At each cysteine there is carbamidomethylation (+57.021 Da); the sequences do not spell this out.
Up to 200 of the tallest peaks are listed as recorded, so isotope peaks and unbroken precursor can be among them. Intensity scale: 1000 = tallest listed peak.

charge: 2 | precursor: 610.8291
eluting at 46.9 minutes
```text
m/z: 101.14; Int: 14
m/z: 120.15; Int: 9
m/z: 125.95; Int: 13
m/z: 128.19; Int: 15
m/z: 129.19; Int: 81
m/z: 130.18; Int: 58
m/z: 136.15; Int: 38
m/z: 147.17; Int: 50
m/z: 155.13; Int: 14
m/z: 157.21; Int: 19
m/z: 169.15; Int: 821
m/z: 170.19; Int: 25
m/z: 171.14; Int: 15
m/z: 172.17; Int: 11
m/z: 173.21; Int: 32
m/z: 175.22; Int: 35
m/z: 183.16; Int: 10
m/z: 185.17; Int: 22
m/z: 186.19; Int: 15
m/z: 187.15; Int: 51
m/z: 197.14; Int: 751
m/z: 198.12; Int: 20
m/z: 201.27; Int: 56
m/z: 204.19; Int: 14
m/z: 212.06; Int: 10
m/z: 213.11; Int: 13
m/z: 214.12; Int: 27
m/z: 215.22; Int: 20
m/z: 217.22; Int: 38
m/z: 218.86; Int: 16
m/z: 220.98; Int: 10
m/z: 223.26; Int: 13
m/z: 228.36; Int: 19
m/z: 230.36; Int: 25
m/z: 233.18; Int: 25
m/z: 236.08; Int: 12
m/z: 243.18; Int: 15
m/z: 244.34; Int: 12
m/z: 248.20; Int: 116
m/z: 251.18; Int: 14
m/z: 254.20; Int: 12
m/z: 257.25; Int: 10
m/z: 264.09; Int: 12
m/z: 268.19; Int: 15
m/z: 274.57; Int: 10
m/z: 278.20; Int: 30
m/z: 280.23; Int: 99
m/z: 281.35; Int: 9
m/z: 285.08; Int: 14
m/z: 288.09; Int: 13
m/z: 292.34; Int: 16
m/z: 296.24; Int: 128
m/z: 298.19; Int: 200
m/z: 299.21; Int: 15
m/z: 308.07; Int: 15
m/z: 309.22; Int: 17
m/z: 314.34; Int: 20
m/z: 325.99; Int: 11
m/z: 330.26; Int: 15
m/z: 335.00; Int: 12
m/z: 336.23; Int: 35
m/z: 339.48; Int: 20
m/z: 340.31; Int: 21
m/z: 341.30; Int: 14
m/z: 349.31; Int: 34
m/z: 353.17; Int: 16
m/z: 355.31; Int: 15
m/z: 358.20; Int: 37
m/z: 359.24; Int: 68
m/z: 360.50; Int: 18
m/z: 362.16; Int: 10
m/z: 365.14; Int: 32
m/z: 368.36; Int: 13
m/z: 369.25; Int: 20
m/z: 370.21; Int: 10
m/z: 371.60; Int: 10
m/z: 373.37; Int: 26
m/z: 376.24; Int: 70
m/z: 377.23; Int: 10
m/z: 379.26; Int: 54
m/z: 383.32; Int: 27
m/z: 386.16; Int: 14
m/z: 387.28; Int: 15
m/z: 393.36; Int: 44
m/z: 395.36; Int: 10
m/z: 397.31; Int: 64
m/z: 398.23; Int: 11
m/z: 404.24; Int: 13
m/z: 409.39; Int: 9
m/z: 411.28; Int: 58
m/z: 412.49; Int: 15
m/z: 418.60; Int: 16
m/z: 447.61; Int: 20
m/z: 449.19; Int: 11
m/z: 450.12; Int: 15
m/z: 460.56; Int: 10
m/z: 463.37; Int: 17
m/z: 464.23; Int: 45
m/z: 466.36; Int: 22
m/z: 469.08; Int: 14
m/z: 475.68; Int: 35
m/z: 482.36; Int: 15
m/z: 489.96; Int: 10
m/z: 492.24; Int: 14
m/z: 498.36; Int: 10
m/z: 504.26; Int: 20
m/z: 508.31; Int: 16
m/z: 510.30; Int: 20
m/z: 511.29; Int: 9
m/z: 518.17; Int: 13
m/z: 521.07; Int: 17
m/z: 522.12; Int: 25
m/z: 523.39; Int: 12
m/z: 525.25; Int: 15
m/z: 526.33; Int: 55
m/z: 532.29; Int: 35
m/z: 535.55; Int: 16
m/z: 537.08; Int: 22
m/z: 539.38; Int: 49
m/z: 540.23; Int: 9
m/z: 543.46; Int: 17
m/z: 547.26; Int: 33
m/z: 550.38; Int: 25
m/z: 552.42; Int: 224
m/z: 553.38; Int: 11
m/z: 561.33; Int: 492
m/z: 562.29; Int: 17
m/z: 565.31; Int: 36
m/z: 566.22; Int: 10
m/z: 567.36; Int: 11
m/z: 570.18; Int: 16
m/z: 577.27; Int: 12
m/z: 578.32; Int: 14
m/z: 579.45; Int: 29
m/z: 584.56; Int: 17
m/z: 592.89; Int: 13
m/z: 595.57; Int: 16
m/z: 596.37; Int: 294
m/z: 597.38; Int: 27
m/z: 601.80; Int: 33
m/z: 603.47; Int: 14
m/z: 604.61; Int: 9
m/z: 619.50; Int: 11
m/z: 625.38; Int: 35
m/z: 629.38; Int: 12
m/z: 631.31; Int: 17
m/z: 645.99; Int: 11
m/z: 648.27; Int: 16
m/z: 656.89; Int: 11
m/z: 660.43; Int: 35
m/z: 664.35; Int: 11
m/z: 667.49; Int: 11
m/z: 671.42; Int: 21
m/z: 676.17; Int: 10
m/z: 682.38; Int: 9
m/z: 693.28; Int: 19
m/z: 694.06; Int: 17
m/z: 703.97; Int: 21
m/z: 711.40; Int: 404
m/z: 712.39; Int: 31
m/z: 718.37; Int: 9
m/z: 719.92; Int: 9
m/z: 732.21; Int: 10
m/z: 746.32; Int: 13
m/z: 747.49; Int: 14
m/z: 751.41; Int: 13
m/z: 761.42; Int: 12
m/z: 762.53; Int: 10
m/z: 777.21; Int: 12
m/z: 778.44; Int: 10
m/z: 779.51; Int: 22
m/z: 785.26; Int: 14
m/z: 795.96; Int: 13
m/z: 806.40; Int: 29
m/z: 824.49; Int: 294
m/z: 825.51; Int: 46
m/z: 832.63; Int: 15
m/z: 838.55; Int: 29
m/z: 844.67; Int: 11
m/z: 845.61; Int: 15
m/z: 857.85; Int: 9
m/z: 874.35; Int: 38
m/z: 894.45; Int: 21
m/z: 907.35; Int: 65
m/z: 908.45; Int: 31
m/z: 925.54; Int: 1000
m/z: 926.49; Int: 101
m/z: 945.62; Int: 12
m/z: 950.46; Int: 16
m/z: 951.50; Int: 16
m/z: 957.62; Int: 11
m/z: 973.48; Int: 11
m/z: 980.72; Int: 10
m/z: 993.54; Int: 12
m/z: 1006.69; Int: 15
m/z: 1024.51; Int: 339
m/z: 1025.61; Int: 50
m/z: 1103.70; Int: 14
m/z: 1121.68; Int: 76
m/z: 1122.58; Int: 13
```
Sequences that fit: {"VPVTIDGYQTK": "99%"}
Theoretical neutral mass: 1219.6449 Da
Backbone bonds with an ion: 10 of 10
Protein: Uncharacterized protein (SPN3US_0056, G5DEE9)
Order not fixed by the main ion series: none
Assigned peaks: [(925.54, "y8"), (169.15, "a2"), (197.14, "b2"), (561.33, "y10^2+"), (711.40, "y6"), (1024.51, "y9"), (824.49, "y7"), (596.37, "y5"), (552.42, "y10-H2O^2+"), (296.24, "b3"), (248.20, "y2"), (926.49, "y8 isotope"), (129.19, "y1-H2O"), (1121.68, "y10"), (376.24, "y3"), (359.24, "y3-NH3"), (397.31, "b4"), (379.26, "b4-H2O"), (1025.61, "y9 isotope"), (147.17, "y1"), (539.38, "y4"), (825.51, "y7 isotope"), (136.15, "immonium Y"), (625.38, "b6"), (712.39, "y6 isotope"), (278.20, "b3-H2O"), (806.40, "y7-H2O"), (369.25, "a4"), (510.30, "b5"), (1122.58, "y10 isotope"), (398.23, "b4 isotope"), (377.23, "y3 isotope"), (540.23, "y4 isotope")]

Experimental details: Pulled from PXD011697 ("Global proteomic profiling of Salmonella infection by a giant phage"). The origin of the sample is Salmonella phage SPN3US. Sample details: material: cells; medium: M9CA medium with glucose. Enzyme: trypsin. Acquired on Orbitrap Fusion Lumos. Expect fragment mass errors of up to 0.5 m/z.